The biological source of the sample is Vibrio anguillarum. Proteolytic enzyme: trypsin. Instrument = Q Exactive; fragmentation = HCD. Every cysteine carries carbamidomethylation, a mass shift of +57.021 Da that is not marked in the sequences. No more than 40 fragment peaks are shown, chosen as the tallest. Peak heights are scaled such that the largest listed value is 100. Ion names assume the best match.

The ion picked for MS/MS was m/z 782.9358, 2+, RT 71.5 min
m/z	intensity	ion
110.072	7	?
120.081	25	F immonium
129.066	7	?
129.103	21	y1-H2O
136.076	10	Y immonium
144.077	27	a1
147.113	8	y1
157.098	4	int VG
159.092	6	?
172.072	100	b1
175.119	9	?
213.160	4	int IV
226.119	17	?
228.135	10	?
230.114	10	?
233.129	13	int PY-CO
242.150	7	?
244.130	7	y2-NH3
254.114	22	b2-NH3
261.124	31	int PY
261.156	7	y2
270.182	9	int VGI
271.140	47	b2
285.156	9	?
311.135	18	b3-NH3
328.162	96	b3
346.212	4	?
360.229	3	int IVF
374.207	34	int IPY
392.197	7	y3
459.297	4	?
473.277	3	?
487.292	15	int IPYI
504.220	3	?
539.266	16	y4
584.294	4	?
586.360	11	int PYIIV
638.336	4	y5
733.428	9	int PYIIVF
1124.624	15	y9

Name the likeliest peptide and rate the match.
1. (carb)-QVGIPYIIVFMNK (very likely)

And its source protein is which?
Elongation factor Tu (tuf, A0A191W0Y9), residues 125 to 137.